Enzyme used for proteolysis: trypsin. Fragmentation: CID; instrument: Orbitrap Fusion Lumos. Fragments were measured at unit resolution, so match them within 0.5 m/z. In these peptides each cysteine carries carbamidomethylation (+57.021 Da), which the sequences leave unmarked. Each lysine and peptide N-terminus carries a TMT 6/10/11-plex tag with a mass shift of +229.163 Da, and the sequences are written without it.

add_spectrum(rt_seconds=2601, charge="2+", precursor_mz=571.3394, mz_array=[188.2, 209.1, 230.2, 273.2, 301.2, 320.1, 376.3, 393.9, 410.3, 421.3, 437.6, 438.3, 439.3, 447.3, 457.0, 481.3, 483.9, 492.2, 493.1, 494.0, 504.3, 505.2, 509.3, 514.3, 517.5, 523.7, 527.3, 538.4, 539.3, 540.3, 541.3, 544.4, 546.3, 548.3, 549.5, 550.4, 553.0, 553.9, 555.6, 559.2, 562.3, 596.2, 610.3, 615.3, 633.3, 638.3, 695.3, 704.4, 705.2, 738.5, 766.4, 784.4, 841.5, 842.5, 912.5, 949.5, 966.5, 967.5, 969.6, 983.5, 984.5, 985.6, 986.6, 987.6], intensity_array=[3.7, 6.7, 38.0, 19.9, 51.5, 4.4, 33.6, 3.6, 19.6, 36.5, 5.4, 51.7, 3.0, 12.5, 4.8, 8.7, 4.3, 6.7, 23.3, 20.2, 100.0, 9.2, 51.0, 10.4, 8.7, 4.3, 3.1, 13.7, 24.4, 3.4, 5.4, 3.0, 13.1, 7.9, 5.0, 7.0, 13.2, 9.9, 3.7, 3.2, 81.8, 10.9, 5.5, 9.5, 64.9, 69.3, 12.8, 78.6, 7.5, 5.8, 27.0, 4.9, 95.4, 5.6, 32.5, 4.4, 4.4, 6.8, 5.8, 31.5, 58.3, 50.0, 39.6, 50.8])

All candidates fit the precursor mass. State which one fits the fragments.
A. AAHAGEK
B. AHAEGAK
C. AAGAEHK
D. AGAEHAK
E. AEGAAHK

Selected: B, AHAEGAK. The matched b and y ions number 9 for A, 14 for B, 5 for C, 8 for D and 5 for E.

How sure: 99%
Identified fragments: 376.3 [y1], 447.3 [y2], 504.3 [y3], 633.3 [y4], 704.4 [y5], 841.5 [y6], 421.3 [y6 2+], 301.2 [b1], 438.3 [b2], 509.3 [b3], 638.3 [b4], 695.3 [b5], 766.4 [b6], 615.3 [y4-H2O], 273.2 [a1], 410.3 [a2], 481.3 [a3], 738.5 [a6], 562.3 [p-H2O 2+], 439.3 [b2 isotope], 505.2 [y3 isotope], 705.2 [y5 isotope], 842.5 [y6 isotope]